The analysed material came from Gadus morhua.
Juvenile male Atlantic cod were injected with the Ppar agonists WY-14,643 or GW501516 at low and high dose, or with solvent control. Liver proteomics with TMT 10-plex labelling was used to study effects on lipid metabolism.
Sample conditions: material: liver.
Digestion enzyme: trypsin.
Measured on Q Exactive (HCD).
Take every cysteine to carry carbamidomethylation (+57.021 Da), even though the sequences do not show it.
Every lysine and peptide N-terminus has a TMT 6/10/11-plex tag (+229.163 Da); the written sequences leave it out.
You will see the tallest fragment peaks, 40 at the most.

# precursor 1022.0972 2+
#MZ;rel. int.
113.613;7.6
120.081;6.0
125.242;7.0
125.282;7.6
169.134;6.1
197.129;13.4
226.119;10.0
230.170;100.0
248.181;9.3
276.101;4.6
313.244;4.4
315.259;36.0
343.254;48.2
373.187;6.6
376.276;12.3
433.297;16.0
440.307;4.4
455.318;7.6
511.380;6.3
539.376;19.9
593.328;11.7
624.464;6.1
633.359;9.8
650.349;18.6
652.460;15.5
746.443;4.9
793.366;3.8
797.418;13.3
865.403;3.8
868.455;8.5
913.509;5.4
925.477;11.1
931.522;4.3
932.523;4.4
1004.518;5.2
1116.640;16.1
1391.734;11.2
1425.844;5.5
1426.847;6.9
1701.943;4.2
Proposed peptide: IPVIPQFSWIKPC, 99%
Mods: only the fixed ones
Molecular formula: C93[13C]8H157N19[15N]2O21S
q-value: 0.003
Peak identities: whole tag at 230.170, b1 at 343.254, a1 at 315.259, b3 at 539.376, b4 at 652.460, y9 at 1391.734, y3 at 633.359, internal PQF at 373.187, a3 at 511.380, a4 at 624.464, immonium F at 120.081, y4 at 746.443, y2 at 276.101, y5 at 932.523, b2 at 440.307